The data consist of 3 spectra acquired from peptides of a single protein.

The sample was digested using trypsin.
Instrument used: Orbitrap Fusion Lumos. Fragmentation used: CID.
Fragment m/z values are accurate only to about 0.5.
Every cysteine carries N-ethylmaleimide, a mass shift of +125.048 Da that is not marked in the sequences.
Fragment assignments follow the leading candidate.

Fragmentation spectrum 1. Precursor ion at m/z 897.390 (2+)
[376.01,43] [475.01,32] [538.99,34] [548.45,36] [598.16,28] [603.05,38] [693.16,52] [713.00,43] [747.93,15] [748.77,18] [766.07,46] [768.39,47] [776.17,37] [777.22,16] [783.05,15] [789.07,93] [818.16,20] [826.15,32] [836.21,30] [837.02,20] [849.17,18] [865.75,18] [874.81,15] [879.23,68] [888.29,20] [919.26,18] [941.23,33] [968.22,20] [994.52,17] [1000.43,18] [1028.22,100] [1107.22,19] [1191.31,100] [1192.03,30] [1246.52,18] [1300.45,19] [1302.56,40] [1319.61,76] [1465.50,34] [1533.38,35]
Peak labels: [(598.16, "y4+"), (713.00, "y5+ +D"), (826.15, "y6+ +I"), (941.23, "y7+ +D"), (1028.22, "y8+ +S"), (1191.31, "y9+ +Y"), (1533.38, "y12+ +DVQ"), (849.17, "y13++ +Y"), (376.01, "b3+ +PYD"), (475.01, "b4+ +V"), (603.05, "b5+ +Q"), (766.07, "b6+ +Y"), (968.22, "b8+ +SD"), (888.29, "p-H2O++")]
Assignment: PYDVQYSDIDYMER
Confidence in the match: 0.99

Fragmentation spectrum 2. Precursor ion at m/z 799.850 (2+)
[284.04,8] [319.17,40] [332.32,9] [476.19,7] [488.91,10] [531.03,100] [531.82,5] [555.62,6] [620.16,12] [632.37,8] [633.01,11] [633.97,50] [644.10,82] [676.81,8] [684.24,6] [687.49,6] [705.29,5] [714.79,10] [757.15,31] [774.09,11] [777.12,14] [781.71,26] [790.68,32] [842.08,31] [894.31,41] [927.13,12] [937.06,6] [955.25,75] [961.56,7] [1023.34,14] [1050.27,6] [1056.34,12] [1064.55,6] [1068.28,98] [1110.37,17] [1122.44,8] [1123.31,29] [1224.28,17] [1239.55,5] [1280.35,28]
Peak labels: [(319.17, "y3+ +GSR"), (531.03, "y5+ +PD"), (644.10, "y6+ +L"), (757.15, "y7+ +I"), (894.31, "y8+ +H"), (1023.34, "y9+ +E"), (1110.37, "y10+ +S"), (555.62, "y10++"), (1239.55, "y11+ +E"), (620.16, "y11++"), (488.91, "b3+ +CME"), (842.08, "b6+ +SEH"), (955.25, "b7+ +I"), (1068.28, "b8+ +L"), (1280.35, "b10+ +PD"), (676.81, "y12-H2O++"), (937.06, "b7-H2O+"), (1050.27, "b8-H2O+"), (790.68, "p-H2O++")]
Assignment: CMESEHILPDGSR
Confidence in the match: 0.99

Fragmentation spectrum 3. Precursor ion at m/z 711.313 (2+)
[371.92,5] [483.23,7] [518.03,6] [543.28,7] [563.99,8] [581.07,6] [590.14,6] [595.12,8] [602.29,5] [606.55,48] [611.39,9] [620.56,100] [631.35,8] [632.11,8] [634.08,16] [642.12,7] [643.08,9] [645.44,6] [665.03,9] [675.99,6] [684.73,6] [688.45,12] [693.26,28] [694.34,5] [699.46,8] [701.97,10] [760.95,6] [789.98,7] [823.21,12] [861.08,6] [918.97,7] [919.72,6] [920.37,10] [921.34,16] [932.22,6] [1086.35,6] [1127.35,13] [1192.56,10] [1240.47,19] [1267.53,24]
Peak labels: [(632.11, "y5+"), (1267.53, "y9+"), (634.08, "y9++"), (643.08, "b5+"), (861.08, "b7+ +FA"), (1127.35, "b9+ +HE"), (1240.47, "b10+ +L"), (620.56, "b10++"), (543.28, "y4-H2O+"), (701.97, "p-H2O++")]
Assignment: GPPCYFAHELY
Confidence in the match: 0.99

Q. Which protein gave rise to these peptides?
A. Sucrase-isomaltase, intestinal (Mgam, A0A571BF69).